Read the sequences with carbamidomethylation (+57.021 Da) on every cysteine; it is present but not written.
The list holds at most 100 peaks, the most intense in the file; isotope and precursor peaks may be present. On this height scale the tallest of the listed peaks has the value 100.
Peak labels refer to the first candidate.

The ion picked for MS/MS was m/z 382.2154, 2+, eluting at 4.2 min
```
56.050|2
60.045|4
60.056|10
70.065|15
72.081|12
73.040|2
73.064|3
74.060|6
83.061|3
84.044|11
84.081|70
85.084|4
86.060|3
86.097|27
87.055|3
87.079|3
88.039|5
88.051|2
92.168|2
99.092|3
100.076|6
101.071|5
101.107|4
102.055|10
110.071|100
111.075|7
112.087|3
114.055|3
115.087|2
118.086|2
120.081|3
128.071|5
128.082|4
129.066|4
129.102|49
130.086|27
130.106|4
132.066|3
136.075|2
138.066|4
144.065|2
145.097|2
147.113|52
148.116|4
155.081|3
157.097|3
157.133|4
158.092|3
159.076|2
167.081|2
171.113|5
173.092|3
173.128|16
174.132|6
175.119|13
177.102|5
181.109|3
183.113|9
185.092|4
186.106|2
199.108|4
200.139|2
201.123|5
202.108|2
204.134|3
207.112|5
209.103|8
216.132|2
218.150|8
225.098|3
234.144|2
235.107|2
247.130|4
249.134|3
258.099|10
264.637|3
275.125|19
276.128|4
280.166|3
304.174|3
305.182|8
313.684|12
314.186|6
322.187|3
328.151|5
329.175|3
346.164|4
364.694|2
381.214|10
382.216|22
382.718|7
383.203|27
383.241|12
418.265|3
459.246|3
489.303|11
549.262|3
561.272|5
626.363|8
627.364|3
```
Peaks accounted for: 147.113 y1; 218.150 y2; 305.182 y3; 418.265 y4; 489.303 y5; 626.363 y6; 313.684 y6++; 275.125 b2; 346.164 b3; 459.246 b4; 129.102 y1-H2O; 130.086 y1-NH3; 200.139 y2-H2O; 201.123 y2-NH3; 328.151 b3-H2O; 264.637 b5-H2O++; 247.130 a2; 382.216 p++; 159.076 int. SA; 181.109 int. HA-CO; 209.103 int. HA; 322.187 int. HAI; 60.045 immonium S; 84.081 immonium K-NH3; 86.097 immonium L/I; 101.107 immonium K; 110.071 immonium H; 85.084 immonium K-NH3 13C; 111.075 immonium H 13C; 130.106 y1-H2O 13C; 148.116 y1 13C; 276.128 b2 13C; 314.186 y6++ 13C; 382.718 p++ 13C; 627.364 y6 13C
Best hit: HHAISAK
ID confidence: 0.99
Modified residues: none; Chemical formula: C33H54N12O9; Theoretical neutral mass: 762.4137 Da; Error: +3.4 ppm; Intensity explained: 61%; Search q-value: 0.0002; Protein match: Calnexin (Canx, P35564); Residues: 129-135; Protein's organism: Mus musculus; Stretches of unproven order: none

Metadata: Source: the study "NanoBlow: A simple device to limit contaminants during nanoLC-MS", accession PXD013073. Sample source (organism): Mus musculus. Sample conditions: material: brain tryptic digest; dose: 500 ng peptide injected. Protease for the digest: trypsin. Instrument used: Q Exactive. Fragmentation used: HCD.